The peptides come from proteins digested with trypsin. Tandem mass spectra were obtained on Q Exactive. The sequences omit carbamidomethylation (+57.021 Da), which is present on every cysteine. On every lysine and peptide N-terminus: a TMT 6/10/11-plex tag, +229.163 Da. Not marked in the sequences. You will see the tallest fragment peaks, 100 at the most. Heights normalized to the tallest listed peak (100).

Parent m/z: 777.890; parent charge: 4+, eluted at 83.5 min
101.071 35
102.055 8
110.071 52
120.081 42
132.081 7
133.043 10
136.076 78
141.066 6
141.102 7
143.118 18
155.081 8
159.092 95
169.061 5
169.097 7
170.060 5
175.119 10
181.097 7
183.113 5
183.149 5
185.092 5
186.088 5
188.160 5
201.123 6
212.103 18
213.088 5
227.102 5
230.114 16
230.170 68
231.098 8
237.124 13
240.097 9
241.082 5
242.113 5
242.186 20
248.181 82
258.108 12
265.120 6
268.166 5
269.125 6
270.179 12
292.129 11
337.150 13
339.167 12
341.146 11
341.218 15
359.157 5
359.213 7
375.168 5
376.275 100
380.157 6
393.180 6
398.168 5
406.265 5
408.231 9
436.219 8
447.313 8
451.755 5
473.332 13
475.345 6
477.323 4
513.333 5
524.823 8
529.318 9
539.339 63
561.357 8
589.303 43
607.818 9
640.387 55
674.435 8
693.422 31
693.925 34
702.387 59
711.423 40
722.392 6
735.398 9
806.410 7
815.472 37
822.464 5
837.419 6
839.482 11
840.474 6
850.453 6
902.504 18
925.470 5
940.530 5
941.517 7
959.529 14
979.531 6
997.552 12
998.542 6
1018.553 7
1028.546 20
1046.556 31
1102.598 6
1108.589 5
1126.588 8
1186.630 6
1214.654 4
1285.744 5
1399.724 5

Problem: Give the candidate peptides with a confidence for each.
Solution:
  ETEILSGSWTEQTYQEGTQATYK	confident, 99%

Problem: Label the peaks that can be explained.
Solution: 101.071 -> immonium Q, 102.055 -> immonium E, 136.076 -> immonium Y, 159.092 -> immonium W, 183.113 -> internal LS-H2O, 201.123 -> internal LS, 212.103 -> internal QT-H2O, 213.088 -> internal TE-H2O, 230.114 -> internal QT, 230.170 -> cleaved tag, 231.098 -> internal TE, 237.124 -> internal TY-CO, 240.097 -> internal EQ-H2O, 258.108 -> internal EQ, 265.120 -> internal TY, 292.129 -> internal YQ, 341.146 -> internal TEQ-H2O, 359.157 -> internal TEQ, 359.213 -> b1, 375.168 -> internal SWT, 376.275 -> y1, 393.180 -> internal QTY, 539.339 -> y2, 589.303 -> b3, 640.387 -> y3, 702.387 -> b4, 711.423 -> y4, 815.472 -> b5, 839.482 -> y5, 902.504 -> b6, 940.530 -> y6, 941.517 -> b7-H2O, 959.529 -> b7, 979.531 -> y7-H2O, 997.552 -> y7, 1028.546 -> b8-H2O, 1046.556 -> b8, 1108.589 -> y8-H2O, 1126.588 -> y8

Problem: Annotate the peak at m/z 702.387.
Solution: m/z: 702.387 | Ion: b4 | Description: the first 4 residues (ETEI), charge 1+

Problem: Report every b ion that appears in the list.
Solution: b1, b3, b4, b5, b6, b7 and b8.

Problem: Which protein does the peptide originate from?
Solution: Complement factor H (CFH, Q28085), residues 29 to 51.

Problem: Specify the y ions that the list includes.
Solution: y1, y2, y3, y4, y5, y6, y7 and y8.